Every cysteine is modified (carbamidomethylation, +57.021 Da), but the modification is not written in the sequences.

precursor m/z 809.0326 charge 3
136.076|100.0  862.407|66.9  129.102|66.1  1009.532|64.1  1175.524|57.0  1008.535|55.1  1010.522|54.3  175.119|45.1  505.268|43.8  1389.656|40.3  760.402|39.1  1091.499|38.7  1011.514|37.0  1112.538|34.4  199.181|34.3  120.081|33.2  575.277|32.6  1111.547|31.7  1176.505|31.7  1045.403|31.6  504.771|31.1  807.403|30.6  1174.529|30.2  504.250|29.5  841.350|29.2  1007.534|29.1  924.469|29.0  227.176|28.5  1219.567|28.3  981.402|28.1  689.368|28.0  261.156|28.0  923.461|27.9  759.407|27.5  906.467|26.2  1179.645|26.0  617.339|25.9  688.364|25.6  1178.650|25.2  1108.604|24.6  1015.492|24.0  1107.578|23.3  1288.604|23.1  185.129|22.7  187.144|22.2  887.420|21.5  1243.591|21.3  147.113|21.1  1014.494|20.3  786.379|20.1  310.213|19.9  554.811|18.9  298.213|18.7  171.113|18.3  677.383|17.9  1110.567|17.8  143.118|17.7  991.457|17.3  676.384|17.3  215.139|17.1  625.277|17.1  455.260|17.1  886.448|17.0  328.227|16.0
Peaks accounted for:
175.119 y1+
625.277 y5+
841.350 y7+
1045.403 y9+
807.403 b7+
906.467 b8+
120.081 imm(F)
136.076 imm(Y)
Best candidate: SSYKLNNVLTEMGM(ox)TDMFGDR (85%) / another sequence or form (15%)
Mods: oxidation on M14
Formula: C101H161N27O36S3
Bonds covered: 6 of 20
Protein: Thyroxine-binding globulin (LOC127375470, A0A8P4KNY5)
Observed mass: 2424.076 Da

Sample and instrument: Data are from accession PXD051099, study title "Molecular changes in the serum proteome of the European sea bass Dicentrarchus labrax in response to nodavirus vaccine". The biological material was derived from Dicentrarchus labrax. Digestion enzyme: trypsin. Spectrometer: Orbitrap Exploris 480.